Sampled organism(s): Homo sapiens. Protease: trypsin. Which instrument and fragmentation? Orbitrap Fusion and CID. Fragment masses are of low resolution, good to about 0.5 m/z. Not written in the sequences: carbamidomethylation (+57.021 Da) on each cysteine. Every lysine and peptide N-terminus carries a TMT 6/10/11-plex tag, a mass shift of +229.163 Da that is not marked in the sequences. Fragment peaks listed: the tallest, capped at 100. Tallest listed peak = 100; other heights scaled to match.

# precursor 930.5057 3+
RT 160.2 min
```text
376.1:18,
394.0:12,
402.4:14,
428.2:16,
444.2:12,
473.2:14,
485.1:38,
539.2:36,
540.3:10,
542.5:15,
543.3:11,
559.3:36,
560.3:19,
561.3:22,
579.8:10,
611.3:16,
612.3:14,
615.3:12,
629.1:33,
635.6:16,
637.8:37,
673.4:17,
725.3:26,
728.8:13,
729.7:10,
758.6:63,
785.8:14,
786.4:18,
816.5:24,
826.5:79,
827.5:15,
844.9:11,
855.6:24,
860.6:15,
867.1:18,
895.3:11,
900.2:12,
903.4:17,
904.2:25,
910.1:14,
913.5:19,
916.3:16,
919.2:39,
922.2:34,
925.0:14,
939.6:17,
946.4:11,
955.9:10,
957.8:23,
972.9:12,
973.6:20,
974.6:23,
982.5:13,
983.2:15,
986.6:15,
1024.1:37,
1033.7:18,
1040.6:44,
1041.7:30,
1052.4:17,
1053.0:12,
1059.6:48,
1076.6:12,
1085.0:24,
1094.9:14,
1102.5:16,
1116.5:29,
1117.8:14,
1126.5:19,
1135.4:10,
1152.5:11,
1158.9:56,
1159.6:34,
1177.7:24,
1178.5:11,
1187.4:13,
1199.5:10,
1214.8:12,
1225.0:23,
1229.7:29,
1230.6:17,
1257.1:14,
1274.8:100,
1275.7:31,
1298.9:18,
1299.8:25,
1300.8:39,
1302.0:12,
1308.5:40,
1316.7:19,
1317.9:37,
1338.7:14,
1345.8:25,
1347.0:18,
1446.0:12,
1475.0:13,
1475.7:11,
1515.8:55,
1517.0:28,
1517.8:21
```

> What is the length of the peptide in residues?
The peptide has 20 residues.

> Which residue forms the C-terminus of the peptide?
Lysine (K).

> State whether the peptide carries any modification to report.
No modification to report.

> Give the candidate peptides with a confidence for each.
1) TLDLNCLVASQAPHTITWYK (99%)

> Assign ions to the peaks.
444.2 b(2) | 539.2 y(2) | 540.3 y(2) M+1 | 559.3 b(3) | 637.8 y(8)(2+) | 725.3 y(3) | 758.6 b(12)(2+) | 786.4 b(5) | 816.5 y(12)(2+) | 826.5 y(4) | 827.5 y(4) M+1 | 939.6 y(5) | 946.4 b(6) | 982.5 b(16)(2+) | 1024.1 b(17)-H2O(2+) | 1040.6 y(6) | 1041.7 y(6) M+1 | 1059.6 b(7) or y(16)(2+) | 1158.9 b(8) | 1177.7 y(7) | 1229.7 b(9) | 1230.6 b(9) M+1 | 1274.8 y(8) | 1275.7 y(8) M+1 | 1316.7 b(10) | 1345.8 y(9) | 1515.8 b(12) | 1517.0 b(12) M+1